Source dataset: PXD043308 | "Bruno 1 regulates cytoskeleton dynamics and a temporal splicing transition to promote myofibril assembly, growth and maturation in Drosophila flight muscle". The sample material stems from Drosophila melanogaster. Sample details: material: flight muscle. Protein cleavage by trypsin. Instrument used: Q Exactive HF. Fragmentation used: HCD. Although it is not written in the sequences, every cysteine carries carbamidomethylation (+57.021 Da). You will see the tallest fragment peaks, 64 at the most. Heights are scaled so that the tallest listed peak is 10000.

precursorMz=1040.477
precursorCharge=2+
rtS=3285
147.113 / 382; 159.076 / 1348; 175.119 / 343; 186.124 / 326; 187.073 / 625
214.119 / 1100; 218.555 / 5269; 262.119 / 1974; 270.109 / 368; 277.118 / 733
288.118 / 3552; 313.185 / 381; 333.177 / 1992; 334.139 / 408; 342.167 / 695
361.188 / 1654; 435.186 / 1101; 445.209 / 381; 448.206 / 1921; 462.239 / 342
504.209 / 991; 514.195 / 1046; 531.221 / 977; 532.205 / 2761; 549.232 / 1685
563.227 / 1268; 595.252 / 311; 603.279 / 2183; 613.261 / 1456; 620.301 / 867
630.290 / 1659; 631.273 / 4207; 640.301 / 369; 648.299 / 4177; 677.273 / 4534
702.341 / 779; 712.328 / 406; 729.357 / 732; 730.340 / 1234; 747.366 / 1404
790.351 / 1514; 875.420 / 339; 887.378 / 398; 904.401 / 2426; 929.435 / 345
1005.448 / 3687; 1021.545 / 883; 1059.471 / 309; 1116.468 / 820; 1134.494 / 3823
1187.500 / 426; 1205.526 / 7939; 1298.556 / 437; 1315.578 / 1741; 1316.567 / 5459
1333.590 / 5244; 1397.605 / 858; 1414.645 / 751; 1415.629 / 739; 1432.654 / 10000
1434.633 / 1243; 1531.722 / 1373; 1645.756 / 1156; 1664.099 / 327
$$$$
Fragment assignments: 147.113 [y1 +K], 333.177 [y3 +GE], 448.206 [y4 +D], 563.227 [y5 +D], 677.273 [y6 +N], 790.351 [y7 +I], 904.401 [y8 +N], 1005.448 [y9 +T], 1134.494 [y10 +E], 1205.526 [y11 +A], 1333.590 [y12 +Q], 1432.654 [y13 +V], 1531.722 [y14 +V], 1645.756 [y15 +N], 159.076 [b2 +TG], 288.118 [b3 +E], 435.186 [b4 +F], 549.232 [b5 +N], 648.299 [b6 +V], 747.366 [b7 +V], 875.420 [b8 +Q], 887.378 [y8-NH3], 1315.578 [y12-H2O], 1316.567 [y12-NH3], 1414.645 [y13-H2O], 1415.629 [y13-NH3], 270.109 [b3-H2O], 531.221 [b5-H2O], 532.205 [b5-NH3], 630.290 [b6-H2O], 631.273 [b6-NH3], 729.357 [b7-H2O], 730.340 [b7-NH3], 929.435 [b9-NH3], 620.301 [a6], 186.124 [NV-CO internal], 187.073 [GE internal], 214.119 [NV internal], 262.119 [FN internal], 277.118 [EF internal], 313.185 [NVV internal], 334.139 [GEF internal], 361.188 [FNV internal]
ID: TGEFNVVQAETNINDDGEK
Match confidence: confident, 99%
Elemental formula: C86H134N24O36 | Monoisotopic mass: 2078.9393 Da | Share of listed intensity explained: 82% | Bond coverage: 16 of 18 | Protein: GEO09167p1 (Nph, Q9VAC4) | Organism: Drosophila melanogaster | Precursor neutral mass: 2078.939 Da | Order not fixed by the main ion series: T1-G2, G17-E18